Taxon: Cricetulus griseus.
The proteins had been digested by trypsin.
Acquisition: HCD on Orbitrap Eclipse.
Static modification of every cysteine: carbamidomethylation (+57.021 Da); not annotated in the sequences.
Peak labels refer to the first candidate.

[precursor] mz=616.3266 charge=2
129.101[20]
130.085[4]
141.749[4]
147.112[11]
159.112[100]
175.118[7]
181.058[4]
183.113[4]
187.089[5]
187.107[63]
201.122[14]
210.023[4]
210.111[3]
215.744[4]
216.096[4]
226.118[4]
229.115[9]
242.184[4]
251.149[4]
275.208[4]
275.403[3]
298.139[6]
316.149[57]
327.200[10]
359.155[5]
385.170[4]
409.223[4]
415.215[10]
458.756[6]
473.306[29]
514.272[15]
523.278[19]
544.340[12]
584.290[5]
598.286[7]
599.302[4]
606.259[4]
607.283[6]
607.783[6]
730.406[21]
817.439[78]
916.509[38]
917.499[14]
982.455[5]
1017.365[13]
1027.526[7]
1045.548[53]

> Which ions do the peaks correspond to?
147.112 [y1], 275.208 [y2], 473.306 [y4], 544.340 [y5], 730.406 [y7], 817.439 [y8], 409.223 [y8²⁺], 916.509 [y9], 458.756 [y9²⁺], 1045.548 [y10], 523.278 [y10²⁺], 187.107 [b2], 316.149 [b3], 415.215 [b4], 129.101 [y1-H2O], 130.085 [y1-NH3], 514.272 [y10-H2O²⁺], 298.139 [b3-H2O], 159.112 [a2], 201.122 [internal VE-CO], 229.115 [internal VE], 327.200 [internal PTK]

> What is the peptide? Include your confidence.
SVEVSDAAPTKK
Confidence: almost certain

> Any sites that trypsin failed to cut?
1, C-terminal to K11.

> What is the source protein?
Nucleolar GTP-binding protein 2 (Gnl2, G3HE17), residues 645 to 656.

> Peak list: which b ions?
b2, b3 and b4.

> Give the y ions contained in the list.
y1, y2, y4, y5, y7, y8, y9 and y10.